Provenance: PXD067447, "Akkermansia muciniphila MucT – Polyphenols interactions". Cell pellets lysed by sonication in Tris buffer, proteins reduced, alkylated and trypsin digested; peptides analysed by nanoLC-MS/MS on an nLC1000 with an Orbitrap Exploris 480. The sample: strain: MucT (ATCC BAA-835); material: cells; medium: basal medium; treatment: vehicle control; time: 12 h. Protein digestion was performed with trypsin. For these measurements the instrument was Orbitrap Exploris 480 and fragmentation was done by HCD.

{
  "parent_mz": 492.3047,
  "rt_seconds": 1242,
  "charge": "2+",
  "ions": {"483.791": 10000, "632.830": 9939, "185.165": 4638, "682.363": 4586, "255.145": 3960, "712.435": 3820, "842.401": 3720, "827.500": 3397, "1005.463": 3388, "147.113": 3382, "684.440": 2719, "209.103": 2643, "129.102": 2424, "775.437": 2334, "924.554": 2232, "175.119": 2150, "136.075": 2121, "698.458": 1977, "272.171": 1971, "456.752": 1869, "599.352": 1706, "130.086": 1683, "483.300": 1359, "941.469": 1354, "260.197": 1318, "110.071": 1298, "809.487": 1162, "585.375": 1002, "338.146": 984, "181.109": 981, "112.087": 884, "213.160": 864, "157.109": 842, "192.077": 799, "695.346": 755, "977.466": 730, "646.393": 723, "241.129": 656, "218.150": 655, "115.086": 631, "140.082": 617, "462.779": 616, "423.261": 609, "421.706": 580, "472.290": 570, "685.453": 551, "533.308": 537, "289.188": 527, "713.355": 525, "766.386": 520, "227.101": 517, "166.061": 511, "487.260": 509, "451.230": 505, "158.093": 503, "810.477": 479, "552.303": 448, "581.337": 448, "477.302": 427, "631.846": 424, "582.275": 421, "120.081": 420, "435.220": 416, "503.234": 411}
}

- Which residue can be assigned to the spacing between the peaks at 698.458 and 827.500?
  The observed gap, 129.042, agrees with the residue mass of glutamate (E), 129.043.

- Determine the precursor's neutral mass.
  The expression (m/z − 1.00728) × 2 evaluates to 982.595 Da.

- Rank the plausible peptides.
  * REILSIPR: 99%

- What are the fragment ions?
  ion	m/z
y_1 +R	175.119
y_2 +P	272.171
y_4 +SI	472.290
y_5 +L	585.375
y_6 +I	698.458
y_7 +E	827.500
b_5	599.352
b_6 +I	712.435
b_7 +P	809.487
y_1-H2O	157.109
y_1-NH3	158.093
y_2-NH3	255.145
y_7-NH3	810.477
b_5-H2O	581.337
a_6	684.440
prec-H2O^2	483.300
prec-NH3^2	483.791
Imm-R-NH3	112.087

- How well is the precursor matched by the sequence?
  Theory gives m/z 492.3035; the error is then +2.5 ppm.

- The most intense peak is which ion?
  The ion at m/z 483.791 is prec-NH3^2, corresponding to the whole peptide after loss of ammonia.

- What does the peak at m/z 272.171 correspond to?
  m/z 272.171 is assigned as y_2, that is, the last 2 residues (PR), charge 1+.